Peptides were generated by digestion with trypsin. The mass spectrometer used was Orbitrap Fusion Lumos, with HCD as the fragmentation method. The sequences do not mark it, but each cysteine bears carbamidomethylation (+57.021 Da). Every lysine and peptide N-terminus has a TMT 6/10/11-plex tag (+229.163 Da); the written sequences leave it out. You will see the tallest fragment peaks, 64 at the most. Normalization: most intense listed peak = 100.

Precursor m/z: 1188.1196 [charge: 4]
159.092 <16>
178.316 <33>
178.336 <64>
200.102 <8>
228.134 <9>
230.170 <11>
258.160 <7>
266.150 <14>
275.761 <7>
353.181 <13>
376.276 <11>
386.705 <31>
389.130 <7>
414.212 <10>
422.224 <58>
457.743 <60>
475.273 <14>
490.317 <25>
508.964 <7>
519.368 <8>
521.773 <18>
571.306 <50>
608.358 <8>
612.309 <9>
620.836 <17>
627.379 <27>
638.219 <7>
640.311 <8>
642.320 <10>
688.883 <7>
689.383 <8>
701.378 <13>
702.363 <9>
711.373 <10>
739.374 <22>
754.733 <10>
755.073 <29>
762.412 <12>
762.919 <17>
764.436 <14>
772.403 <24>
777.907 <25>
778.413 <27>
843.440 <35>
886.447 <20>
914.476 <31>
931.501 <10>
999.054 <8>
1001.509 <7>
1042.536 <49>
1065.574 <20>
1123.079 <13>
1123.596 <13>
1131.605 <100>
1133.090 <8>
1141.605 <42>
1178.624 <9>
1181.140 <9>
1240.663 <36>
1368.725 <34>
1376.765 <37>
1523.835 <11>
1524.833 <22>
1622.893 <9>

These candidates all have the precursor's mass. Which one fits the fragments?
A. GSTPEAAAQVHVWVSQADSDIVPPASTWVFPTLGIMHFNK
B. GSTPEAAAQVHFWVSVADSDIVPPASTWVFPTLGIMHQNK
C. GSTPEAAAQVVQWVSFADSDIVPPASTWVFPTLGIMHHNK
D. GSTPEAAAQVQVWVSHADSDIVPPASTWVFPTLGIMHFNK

C, sequence GSTPEAAAQVVQWVSFADSDIVPPASTWVFPTLGIMHHNK.

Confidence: 99%
Explained peaks: 159.09 -> imm(W), 200.10 -> internal AQ, 228.13 -> internal QV, 230.17 -> whole tag, 266.15 -> internal PPA, 353.18 -> internal PPAS, 376.28 -> y1+, 389.13 -> internal ADSD, 414.21 -> internal VQW, 475.27 -> b3+, 490.32 -> y2+, 627.38 -> y3+, 640.31 -> internal PPASTW, 642.32 -> internal PASTWV, 688.88 -> y10++, 689.38 -> y10++ M+1, 701.38 -> b5+, 754.73 -> y18+++, 762.41 -> y11++, 762.92 -> y11++ M+1, 764.44 -> y4+, 772.40 -> b6+, 843.44 -> b7+, 914.48 -> b8+, 999.05 -> y15++, 1042.54 -> b9+, 1065.57 -> y7+, 1123.08 -> y18-NH3++, 1123.60 -> b10-H2O+, 1131.61 -> y18++, 1141.61 -> b10+, 1181.14 -> y19++, 1240.66 -> b11+, 1368.73 -> b12+, 1376.77 -> y10+, 1523.84 -> y11+, 1622.89 -> y12+